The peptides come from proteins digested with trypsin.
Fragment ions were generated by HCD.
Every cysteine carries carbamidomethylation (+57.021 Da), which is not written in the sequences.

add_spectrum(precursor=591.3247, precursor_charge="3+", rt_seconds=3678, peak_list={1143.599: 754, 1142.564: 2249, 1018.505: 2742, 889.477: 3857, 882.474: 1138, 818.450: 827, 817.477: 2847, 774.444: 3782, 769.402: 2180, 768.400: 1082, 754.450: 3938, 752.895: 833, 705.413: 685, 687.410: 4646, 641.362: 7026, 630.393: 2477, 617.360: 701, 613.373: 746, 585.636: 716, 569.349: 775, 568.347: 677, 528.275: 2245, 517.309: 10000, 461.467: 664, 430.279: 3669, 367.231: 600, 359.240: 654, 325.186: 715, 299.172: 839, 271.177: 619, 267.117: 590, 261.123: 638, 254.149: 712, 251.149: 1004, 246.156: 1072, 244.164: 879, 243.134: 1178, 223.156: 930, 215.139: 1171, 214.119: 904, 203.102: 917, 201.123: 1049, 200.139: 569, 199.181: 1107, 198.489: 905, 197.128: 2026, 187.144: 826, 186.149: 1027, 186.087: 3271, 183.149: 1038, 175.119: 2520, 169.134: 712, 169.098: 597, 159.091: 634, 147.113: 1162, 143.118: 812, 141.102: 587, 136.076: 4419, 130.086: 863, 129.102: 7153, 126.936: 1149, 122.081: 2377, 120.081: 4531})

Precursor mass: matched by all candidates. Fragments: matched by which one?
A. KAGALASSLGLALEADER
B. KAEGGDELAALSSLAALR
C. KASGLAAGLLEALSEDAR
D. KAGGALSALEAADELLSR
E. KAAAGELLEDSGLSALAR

The answer is E. Matches (b and y ions) = 2 for A, 7 for B, 3 for C, 3 for D and 16 for E.

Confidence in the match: 99%
Assigned peaks:
- y1, 175.119
- y2, 246.156
- y3, 359.240
- y4, 430.279
- y5, 517.309
- y6, 630.393
- y7, 687.410
- y8, 774.444
- y9, 889.477
- y10, 1018.505
- b2, 200.139
- b3, 271.177
- b6, 528.275
- b7, 641.362
- b8, 754.450
- b12, 1142.564
- y6-NH3, 613.373
- b3-NH3, 254.149
- b4-NH3, 325.186
- internal-LS, 201.123
- internal-AAA, 214.119
- internal-EL-CO, 215.139
- internal-EL, 243.134